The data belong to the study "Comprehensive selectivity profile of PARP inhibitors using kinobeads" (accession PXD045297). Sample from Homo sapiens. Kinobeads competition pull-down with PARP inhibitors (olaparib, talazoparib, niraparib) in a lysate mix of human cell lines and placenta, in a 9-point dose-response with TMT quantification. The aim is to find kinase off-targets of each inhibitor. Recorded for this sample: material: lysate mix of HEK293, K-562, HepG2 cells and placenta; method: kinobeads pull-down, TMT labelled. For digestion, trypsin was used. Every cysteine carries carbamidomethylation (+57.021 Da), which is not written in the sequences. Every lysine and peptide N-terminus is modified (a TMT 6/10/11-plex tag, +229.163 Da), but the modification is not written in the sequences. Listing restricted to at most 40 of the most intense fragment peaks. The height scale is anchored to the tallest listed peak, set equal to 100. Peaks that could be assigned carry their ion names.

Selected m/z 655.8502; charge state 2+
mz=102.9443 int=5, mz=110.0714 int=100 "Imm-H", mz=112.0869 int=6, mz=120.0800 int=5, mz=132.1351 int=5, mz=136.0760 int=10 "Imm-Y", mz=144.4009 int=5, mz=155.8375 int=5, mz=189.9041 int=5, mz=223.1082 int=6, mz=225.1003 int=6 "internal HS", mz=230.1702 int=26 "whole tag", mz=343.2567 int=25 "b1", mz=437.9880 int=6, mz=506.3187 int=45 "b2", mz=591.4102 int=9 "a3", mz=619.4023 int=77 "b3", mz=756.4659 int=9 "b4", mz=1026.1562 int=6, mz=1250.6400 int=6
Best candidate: IYIHSYNTA
Reliability: strong, 95%
Calculated mass: 1309.6869 Da
Bonds covered: 4 of 8
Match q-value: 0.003
Species: Homo sapiens
Measured neutral mass: 1309.686 Da
Cleavage: one end was not made by the enzyme
Residues the ladder does not order: S5-A9